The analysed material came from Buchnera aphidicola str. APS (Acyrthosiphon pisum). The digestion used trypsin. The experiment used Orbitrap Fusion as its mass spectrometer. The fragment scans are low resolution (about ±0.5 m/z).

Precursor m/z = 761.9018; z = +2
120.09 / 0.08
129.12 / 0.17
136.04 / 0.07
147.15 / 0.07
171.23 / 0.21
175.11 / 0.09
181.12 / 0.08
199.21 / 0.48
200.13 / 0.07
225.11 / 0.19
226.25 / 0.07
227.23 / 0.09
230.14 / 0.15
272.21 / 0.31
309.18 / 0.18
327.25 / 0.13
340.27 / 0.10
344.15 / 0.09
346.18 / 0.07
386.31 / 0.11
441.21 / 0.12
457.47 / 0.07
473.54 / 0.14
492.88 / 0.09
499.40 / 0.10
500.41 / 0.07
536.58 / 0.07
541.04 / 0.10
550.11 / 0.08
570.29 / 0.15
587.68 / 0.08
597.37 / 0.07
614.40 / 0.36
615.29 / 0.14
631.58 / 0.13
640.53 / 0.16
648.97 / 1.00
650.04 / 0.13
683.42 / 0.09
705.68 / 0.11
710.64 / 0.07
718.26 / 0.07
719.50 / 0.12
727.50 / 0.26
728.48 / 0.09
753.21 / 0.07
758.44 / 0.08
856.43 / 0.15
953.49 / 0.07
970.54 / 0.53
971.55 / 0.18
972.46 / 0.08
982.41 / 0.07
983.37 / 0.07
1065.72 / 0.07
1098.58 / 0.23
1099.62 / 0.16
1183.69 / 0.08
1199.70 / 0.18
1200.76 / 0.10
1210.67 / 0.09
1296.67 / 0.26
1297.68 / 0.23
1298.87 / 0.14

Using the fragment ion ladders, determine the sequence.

The precursor, m/z 761.9018 with charge state 2+, has neutral mass 1521.789 Da.

Starting from water plus a proton (19.018), the y series reads from the C-terminus:
y1 175.11: +156.09 = R
y2 272.21: +97.10 = P
y3 386.31: +114.10 = N
y5 614.40: +228.09 = a gap that may be D + L/I, or E + V, or M + P, or N + N (this step gives no order)
y6 727.50: +113.10 = L/I
y7 856.43: +128.93 = E
y8 970.54: +114.11 = N
y9 1098.58: +128.04 = K/Q
y10 1199.70: +101.12 = T
y11 1296.67: +96.97 = P
From the last y ion to the whole peptide (MH+): 226.13 = a gap that may be E + P, or L/I + L/I (this step gives no order)

Result: [226.13]PT(K/Q)NEL[228.09]NPR, incomplete where a mass is shown. Mass does not tell L from I, so L stands for either.

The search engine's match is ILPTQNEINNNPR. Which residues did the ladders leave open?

IL accounts for the 226.13 gap (calc. 226.168).
NN accounts for the 228.09 gap (calc. 228.086).
Total: 1521.790 Da calculated, 1521.789 Da from the precursor.

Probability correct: 0.99
Fragment ions:
y11(2+) 648.97
y8 970.54
a2 199.21
y5 614.40
y2 272.21
y11 1296.67
y6 727.50
y9 1098.58
y11 isotope 1297.68
y8 isotope 971.55
y10 1199.70
y9 isotope 1099.62
y7 856.43
y5 isotope 615.29
y12(2+) 705.68
y3 386.31
y10 isotope 1200.76
y6 isotope 728.48
b2 227.23
y1 175.11
y9(2+) 550.11
y8-NH3 953.49
y5-NH3 597.37